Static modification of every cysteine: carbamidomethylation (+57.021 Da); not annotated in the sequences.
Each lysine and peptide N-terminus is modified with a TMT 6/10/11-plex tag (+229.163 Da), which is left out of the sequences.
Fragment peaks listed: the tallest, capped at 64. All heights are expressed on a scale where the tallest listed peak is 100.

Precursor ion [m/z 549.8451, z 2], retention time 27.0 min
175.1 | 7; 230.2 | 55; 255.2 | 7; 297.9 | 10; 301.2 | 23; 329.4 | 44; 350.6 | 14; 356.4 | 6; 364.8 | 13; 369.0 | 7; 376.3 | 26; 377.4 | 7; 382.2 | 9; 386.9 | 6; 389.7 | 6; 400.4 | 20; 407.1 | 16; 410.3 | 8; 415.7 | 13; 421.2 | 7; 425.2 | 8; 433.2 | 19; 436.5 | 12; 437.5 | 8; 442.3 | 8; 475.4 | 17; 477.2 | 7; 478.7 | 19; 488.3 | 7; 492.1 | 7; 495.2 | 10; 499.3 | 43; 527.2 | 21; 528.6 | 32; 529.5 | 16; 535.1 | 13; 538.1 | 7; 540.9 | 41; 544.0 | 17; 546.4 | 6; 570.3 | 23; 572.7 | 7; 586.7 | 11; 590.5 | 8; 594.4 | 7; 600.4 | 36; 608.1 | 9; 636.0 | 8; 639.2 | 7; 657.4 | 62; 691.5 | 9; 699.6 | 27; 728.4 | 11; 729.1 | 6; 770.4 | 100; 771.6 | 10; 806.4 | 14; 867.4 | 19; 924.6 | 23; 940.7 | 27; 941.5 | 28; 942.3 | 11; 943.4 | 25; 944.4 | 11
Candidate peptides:
* VASALVPGR (0.50)
* VLSPALGGR (0.10)
* VASAVLPGR (0.10)
Observed mass: 1097.676 Da
Annotated peaks for the leading candidate: 175.1 = y1 +R; 699.6 = y7; 770.4 = y8 +A; 400.4 = b2 +VA; 867.4 = b7; 924.6 = b8 +G; 410.3 = y4-H2O; 594.4 = y6-H2O; 382.2 = b2-H2O; 301.2 = a1; 329.4 = b1 or y3; 540.9 = precursor-H2O++; 771.6 = y8 iso1

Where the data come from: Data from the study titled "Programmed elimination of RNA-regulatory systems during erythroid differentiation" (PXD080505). The study covers Homo sapiens and Mus musculus. Sample conditions: material: sorted blood reticulocytes; method: TMT multiplexed, SPS-MS3 with FAIMS; fraction: BPRP fraction 09. Enzymatic digestion was performed using trypsin. Frag. method: CID. Fragment masses are of low resolution, good to about 0.5 m/z.